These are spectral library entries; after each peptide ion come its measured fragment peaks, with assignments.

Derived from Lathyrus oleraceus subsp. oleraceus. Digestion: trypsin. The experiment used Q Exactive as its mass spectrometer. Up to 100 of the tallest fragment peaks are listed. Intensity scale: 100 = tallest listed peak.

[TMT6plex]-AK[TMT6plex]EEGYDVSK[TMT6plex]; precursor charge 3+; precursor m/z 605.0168
120.081[2]
136.076[5] (immonium Y)
155.126[1]
158.092[1]
159.128[1]
173.150[3]
175.119[4]
186.153[3]
188.160[3]
218.150[1]
221.160[2]
230.170[36] (whole tag)
253.248[100]
255.254[83]
257.261[58]
259.268[44]
262.151[2]
273.212[4] (a1)
301.207[4] (b1)
305.182[1]
309.189[1]
311.238[2]
315.259[4]
315.738[2]
318.234[1]
329.736[1] (b2^2)
343.254[2]
351.312[2]
376.276[7] (y1)
380.260[3]
405.252[1]
444.781[4]
463.307[12] (y2)
487.288[4] (b5^2)
503.349[2]
562.376[15] (y3)
568.822[2] (b6^2)
570.805[1]
577.836[1]
590.343[3]
595.283[3]
614.372[5]
626.384[2]
629.384[1]
632.393[2]
677.402[7] (y4)
744.413[1]
756.918[2] (y9^2)
759.423[2]
761.429[2]
787.507[5] (b3)
819.455[4]
820.949[1]
840.463[2] (y5)
897.489[3] (y6)
916.552[8] (b4)
954.529[1]
1026.534[1] (y7)
1053.531[3]
1094.541[5]
1096.544[5]
1100.286[1]
1108.640[10]
1224.453[1]
1251.666[53] (b7)
1282.647[2]
1496.793[3]
1498.783[5]
1502.803[3]
1504.797[5]
1655.907[21]
1657.911[25]
1677.951[2]
1730.393[2]
1759.064[2]
1813.029[27] (prec)
Assignment confidence: near certain

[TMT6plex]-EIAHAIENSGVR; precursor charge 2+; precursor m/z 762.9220
110.072[28] (immonium H)
111.412[3]
112.087[3] (immonium R-NH3)
136.076[8]
155.126[5]
158.092[6] (y1-NH3)
173.107[5]
175.119[22] (y1)
175.941[4]
209.104[8]
229.166[7]
230.170[56] (whole tag)
247.221[5]
253.250[100]
255.257[89]
259.270[72]
277.073[6]
295.451[7]
327.792[7]
331.217[19] (a1)
332.448[6]
340.701[9]
357.683[8]
359.213[44] (b1)
376.220[10]
432.762[8] (b6^2)
444.304[13] (a2)
451.659[9]
472.297[29] (b2)
478.344[7]
532.284[16] (y5)
543.336[20] (b3)
680.396[10] (b4)
689.372[12]
751.430[17] (b5)
752.111[9]
845.447[16] (y8)
872.493[9]
963.968[11]
982.508[11] (y9)
1053.550[16] (y10)
1166.633[21] (y11)
1230.022[13]
1369.715[17]
1370.709[24]
1464.641[14]
Assignment confidence: near certain

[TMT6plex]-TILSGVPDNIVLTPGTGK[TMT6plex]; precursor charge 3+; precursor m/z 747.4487
110.071[5]
120.081[2]
155.081[4] (PG internal)
171.113[1]
173.150[2]
175.119[1]
185.092[3] (PD-CO internal)
185.165[2] (IV-CO internal)
186.153[1]
200.139[3] (NI-CO internal)
213.087[16] (PD internal)
213.160[3] (IV internal)
215.139[3] (LT internal)
228.134[2] (NI internal)
230.077[1] (DN internal)
230.170[26] (whole tag)
248.181[1]
253.248[39]
255.253[30]
256.129[2] (TPG internal)
257.261[21]
259.267[12]
282.109[3]
299.135[11]
303.222[2] (a1)
309.119[1]
310.103[2]
314.207[1] (ILS internal)
327.130[47] (PDN internal)
331.218[10] (b1)
343.254[1]
349.305[1]
376.276[10] (y1)
377.181[1]
395.192[5]
412.219[9]
416.307[4] (a2)
422.202[1]
426.291[2] (b2-H2O)
433.297[19] (y2)
440.214[11] (PDNI internal)
444.302[16] (b2)
494.260[2]
516.334[1] (y3-H2O)
529.392[2] (a3)
533.301[1]
534.345[11] (y3)
539.282[1] (PDNIV internal)
557.386[17] (b3)
573.357[3] (y4-H2O)
591.366[24] (y4)
644.418[15] (b4)
670.408[10] (y5-H2O)
673.443[2] (a5)
683.429[10] (b5-H2O)
687.415[2]
688.419[82] (y5)
700.437[1]
701.440[66] (b5)
745.438[4]
771.456[2] (y6-H2O)
772.445[1] (y6-NH3)
772.513[30] (a6)
775.383[1]
782.498[2] (b6-H2O)
789.467[14] (y6)
799.505[2]
800.508[100] (b6)
884.537[2] (y7-H2O)
902.551[7] (y7)
936.543[1]
1001.619[1] (y8)
1012.588[9] (b8)
1098.636[2] (a9)
1126.631[31] (b9)
1239.715[17] (b10)
1338.791[1] (b11)
Assignment confidence: near certain

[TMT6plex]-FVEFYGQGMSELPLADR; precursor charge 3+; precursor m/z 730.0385
112.087[2] (immonium R-NH3)
113.071[4]
115.087[2]
116.071[3]
119.049[4]
120.081[30] (immonium F)
136.076[60] (immonium Y)
141.066[3]
158.092[7] (y1-NH3)
161.074[3] (GM-CO internal)
165.102[2]
169.061[3]
173.150[2]
175.119[36] (y1)
183.149[19] (LP-CO internal)
186.087[12] (GQ internal)
187.071[3] (AD internal)
189.069[2] (GM internal)
189.087[3] (SE-CO internal)
199.071[3] (SE-H2O internal)
201.069[2]
211.144[15] (LP internal)
217.082[7] (SE internal)
221.092[3] (YG internal)
226.082[4]
230.170[24] (whole tag)
238.118[3]
243.109[5] (GQG internal)
253.246[24]
255.252[19]
257.263[11]
258.091[3] (GMS-H2O internal)
259.271[7]
272.171[3]
273.119[4] (y2-NH3)
276.101[2] (GMS internal)
276.134[4]
281.125[2]
282.181[7] (PLA internal)
283.143[2]
290.146[4] (y2)
301.207[4]
330.111[2]
330.165[2] (SEL internal)
344.156[5] (y3-NH3)
349.151[2] (YGQ internal)
349.243[9] (a1)
361.183[6] (y3)
376.275[10]
377.238[30] (b1)
386.260[2]
387.133[2]
397.208[9] (PLAD internal)
414.235[3]
414.291[6]
448.312[8] (a2)
474.267[6] (y4)
476.307[25] (b2)
511.288[3]
513.359[6]
554.293[12] (y5-NH3)
556.365[4]
562.355[15]
571.320[53] (y5)
573.305[2]
577.355[12] (a3)
600.391[2]
605.349[100] (b3)
621.264[2]
669.449[2]
675.437[2]
684.404[24] (y6)
686.396[2]
706.413[4]
715.419[15]
724.422[21] (a4)
734.404[6] (b4-H2O)
751.414[2]
752.418[84] (b4)
772.492[12]
795.436[3] (y7-H2O)
813.446[9] (y7)
816.466[4]
833.459[3]
844.461[26]
887.486[10] (a5)
900.479[30] (y8)
915.477[26] (b5)
943.530[11]
972.500[15] (b6)
989.528[4]
1031.513[6] (y9)
1058.651[2]
1072.574[2]
1088.540[17] (y10)
1090.596[2]
1100.562[7] (b7)
1139.573[3] (b8-H2O)
1157.584[20] (b8)
1273.619[2] (y12)
Assignment confidence: near certain